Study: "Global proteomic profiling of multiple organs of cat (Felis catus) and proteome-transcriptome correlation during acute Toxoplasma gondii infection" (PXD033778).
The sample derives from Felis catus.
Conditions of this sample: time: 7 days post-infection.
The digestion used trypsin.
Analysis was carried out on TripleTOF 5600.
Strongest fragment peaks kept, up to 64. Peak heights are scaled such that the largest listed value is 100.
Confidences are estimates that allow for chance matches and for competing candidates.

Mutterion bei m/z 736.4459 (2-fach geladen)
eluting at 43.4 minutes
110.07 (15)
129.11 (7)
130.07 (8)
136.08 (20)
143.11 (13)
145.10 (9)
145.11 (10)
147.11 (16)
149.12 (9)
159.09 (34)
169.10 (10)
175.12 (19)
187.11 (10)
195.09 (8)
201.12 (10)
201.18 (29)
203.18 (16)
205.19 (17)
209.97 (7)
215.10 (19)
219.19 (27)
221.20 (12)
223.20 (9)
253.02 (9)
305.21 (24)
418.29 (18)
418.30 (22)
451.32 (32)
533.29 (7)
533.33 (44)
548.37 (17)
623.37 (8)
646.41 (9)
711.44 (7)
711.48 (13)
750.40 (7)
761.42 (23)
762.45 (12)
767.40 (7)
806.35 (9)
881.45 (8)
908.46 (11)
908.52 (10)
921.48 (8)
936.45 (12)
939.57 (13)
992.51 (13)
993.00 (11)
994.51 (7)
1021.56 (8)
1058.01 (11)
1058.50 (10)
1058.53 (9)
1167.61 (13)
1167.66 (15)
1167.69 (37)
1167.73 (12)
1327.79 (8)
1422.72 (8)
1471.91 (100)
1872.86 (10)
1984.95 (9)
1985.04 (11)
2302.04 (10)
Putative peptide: [iTRAQ8plex]-LDLDFLK[iTRAQ8plex]
Match confidence: 95%
Calculated mass: 1470.8907 Da
Backbone bonds with an ion: 5 of 6
Neutral mass: 1470.877 Da
Matched peaks: 1471.91: parent+, 533.33: b2+, 451.32: y1+, 761.42: b4+, 418.30: b1+, 939.57: y5+, 711.48: y3+, 646.41: b3+